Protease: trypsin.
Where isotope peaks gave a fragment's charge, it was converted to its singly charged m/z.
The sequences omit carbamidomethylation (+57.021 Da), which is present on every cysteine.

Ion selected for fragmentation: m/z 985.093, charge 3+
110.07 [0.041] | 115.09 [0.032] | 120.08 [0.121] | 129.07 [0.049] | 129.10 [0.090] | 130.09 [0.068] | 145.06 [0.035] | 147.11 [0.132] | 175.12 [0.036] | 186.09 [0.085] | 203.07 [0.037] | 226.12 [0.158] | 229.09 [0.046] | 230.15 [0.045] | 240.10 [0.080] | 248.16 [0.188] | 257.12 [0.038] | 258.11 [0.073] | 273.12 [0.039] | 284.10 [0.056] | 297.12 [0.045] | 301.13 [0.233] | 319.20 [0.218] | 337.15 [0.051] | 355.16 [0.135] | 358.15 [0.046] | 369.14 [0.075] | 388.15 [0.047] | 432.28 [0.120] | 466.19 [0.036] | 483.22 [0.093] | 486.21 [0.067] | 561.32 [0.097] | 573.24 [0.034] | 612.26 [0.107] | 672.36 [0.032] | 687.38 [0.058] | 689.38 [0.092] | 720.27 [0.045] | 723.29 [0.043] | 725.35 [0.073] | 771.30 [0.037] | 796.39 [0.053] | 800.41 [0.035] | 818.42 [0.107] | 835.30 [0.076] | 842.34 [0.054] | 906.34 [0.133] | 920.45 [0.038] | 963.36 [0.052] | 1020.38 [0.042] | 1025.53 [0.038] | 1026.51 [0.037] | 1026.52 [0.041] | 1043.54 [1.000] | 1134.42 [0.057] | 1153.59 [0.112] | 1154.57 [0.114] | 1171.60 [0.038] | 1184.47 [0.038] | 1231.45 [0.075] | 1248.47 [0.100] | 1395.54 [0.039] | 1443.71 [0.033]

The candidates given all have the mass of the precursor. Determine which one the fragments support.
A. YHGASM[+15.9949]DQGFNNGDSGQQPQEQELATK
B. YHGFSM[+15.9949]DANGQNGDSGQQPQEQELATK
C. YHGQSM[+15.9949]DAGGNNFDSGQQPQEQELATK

Choice C (YHGQSM[+15.9949]DAGGNNFDSGQQPQEQELATK).

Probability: 0.99
Peak assignments:
mz,ion
1043.54,y9
301.13,b2
319.20,y3
248.16,y2
226.12,int. QP
355.16,int. PQE
906.34,b8
147.11,y1
120.08,Imm-F
432.28,y4
1154.57,y10-NH3
1153.59,y10-H2O
818.42,y7
612.26,int. PQEQE
1248.47,b12
561.32,y5
483.22,int. QPQE
689.38,y6
129.10,y1-H2O
186.09,int. GQ
240.10,int. QE-H2O
835.30,b7
1231.45,b12-NH3
258.11,int. QE
725.35,int. PQEQEL
130.09,y1-NH3
486.21,b4
1134.42,b11
842.34,b8-CH4SO
963.36,b9
337.15,int. PQE-H2O
129.07,int. AG
388.15,int. DSGQ
358.15,b3
229.09,int. NN
720.27,b6
230.15,y2-H2O
1020.38,b10
110.07,Imm-H
273.12,int. GQS
1395.54,b13
1184.47,b12-CH4SO
1171.60,y10
1025.53,y9-H2O
257.12,int. QQ
1026.51,y9-NH3
771.30,b7-CH4SO
203.07,int. DS
800.41,y7-H2O
145.06,int. SG
573.24,b5
1443.71,y13
672.36,y6-NH3